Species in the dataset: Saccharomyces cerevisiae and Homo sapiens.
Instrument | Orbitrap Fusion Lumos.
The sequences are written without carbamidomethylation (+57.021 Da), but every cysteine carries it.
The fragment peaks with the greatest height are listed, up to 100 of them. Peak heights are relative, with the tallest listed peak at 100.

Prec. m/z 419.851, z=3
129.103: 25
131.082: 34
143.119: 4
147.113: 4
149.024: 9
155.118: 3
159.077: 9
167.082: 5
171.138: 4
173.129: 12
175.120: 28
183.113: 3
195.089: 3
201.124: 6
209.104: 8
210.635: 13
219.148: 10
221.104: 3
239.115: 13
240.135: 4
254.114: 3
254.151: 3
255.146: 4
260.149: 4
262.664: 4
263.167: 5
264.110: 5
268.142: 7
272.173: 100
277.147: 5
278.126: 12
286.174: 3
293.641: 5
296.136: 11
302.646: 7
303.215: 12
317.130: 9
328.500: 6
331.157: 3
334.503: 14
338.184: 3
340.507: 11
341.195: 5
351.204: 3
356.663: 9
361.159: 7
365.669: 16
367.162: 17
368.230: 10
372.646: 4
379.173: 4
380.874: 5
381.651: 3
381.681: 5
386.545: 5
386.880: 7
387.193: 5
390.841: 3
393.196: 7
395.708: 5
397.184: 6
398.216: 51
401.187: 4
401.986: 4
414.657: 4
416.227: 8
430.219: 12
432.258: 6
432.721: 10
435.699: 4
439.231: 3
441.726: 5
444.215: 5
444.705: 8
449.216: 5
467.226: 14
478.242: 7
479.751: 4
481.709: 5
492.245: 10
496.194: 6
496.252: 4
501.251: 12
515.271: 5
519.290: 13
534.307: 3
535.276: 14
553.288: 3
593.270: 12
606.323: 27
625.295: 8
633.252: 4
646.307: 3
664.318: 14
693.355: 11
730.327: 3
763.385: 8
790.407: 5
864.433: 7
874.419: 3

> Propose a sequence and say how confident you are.
SAHTVEHGS(ph)PR, probability 99%

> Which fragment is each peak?
- a(2), 131.082
- b(2), 159.077
- int TV-CO, 173.129
- y(1), 175.120
- int TV-H2O, 183.113
- int HG, 195.089
- int TV, 201.124
- int AH, 209.104
- int HT-H2O, 221.104
- int HT, 239.115
- y(2)-NH3, 255.146
- a(3), 268.142
- y(2), 272.173
- b(3)-H2O, 278.126
- b(3), 296.136
- y(5)²⁺, 317.130
- int HTV, 338.184
- y(3)-H3PO4, 341.195
- y(9)³⁺, 367.162
- y(6)-H2O²⁺, 372.646
- b(4)-H2O, 379.173
- y(6)²⁺, 381.651
- b(7)²⁺, 381.681
- precursor-H3PO4³⁺, 387.193
- y(10)³⁺, 390.841
- b(4), 397.184
- y(4)-H3PO4, 398.216
- b(8)-H2O²⁺, 401.187
- y(8)-H3PO4²⁺, 432.721
- b(9)-H3PO4²⁺, 444.705
- int HTVE, 467.226
- b(5)-H2O, 478.242
- y(8)²⁺, 481.709
- y(4), 496.194
- b(5), 496.252
- y(9)-H3PO4²⁺, 501.251
- y(5)-H3PO4, 535.276
- b(6), 625.295
- y(5), 633.252
- y(6)-H3PO4, 664.318
- y(7)-H3PO4, 763.385
- y(8)-H3PO4, 864.433